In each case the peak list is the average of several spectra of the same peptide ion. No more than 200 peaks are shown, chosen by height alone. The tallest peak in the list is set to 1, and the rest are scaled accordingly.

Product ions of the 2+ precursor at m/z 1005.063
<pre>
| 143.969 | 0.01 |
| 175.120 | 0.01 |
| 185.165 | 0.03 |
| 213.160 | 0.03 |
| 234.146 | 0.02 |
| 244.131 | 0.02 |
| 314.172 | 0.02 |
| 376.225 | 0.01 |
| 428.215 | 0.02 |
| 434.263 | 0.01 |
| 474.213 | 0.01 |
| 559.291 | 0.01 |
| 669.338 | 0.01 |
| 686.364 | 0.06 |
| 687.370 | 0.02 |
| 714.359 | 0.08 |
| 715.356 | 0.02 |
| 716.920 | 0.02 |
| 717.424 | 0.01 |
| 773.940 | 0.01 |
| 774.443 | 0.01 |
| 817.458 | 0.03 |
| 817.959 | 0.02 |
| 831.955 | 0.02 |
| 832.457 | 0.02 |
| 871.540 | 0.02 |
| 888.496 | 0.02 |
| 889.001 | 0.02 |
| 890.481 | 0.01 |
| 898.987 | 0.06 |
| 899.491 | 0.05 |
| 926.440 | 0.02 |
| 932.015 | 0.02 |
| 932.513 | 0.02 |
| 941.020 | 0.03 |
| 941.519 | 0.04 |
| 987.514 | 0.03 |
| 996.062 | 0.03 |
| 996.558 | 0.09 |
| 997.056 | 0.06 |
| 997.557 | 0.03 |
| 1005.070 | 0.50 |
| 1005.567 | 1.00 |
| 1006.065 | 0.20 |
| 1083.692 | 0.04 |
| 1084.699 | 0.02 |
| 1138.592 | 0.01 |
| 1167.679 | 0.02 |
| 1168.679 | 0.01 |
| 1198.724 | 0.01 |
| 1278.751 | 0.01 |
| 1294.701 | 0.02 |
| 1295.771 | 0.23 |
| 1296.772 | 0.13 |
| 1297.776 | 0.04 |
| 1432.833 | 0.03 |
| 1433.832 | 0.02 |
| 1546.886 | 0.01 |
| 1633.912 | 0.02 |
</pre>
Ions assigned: y2 +SK = 234.15, y4 +SI = 434.26, y8 = 871.54, y10 +LV = 1083.69, y11 +D = 1198.72, y12 +P = 1295.77, y13 +H = 1432.83, y13++ = 716.92, y14 +N = 1546.89, y14++ = 773.94, y15 +S = 1633.91, y15++ = 817.46, y16++ +Y = 898.99, b2 +VI = 213.16, b3 +Y = 376.23, b6 +SNH = 714.36, b8 +PD = 926.44, b10 +LV = 1138.59, b11 +R = 1294.70, b15++ = 831.96, b16++ +I = 888.50, b17++ +S = 932.02, y12-NH3 = 1278.75, y16-NH3++ = 890.48, b5-H2O = 559.29, a2 = 185.17, a6 = 686.36, precursor-H2O++ = 996.06, precursor-NH3++ = 996.56, precursor++ = 1005.07, a6 13C = 687.37, b6 13C = 715.36, y13++ 13C = 717.42, y14++ 13C = 774.44, y15++ 13C = 817.96, b15++ 13C = 832.46, b16++ 13C = 889.00, y16++ 13C = 899.49, b17++ 13C = 932.51, precursor-NH3++ 13C = 997.06, precursor-NH3++ 13C2 = 997.56, precursor++ 13C = 1005.57, precursor++ 13C2 = 1006.07, y10 13C = 1084.70, y12 13C = 1296.77, y12 13C2 = 1297.78, y13 13C = 1433.83
What it could be: {"VIYSNHPDLVRPIASISK": "high"}
Modified residues: none
Elemental formula: C91H149N25O26
Share of listed intensity explained: 93%
Protein match: D-alanyl-D-alanine endopeptidase (pbpG, P0AFI5)

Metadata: The specimen is from Escherichia coli. The fragments were produced by HCD.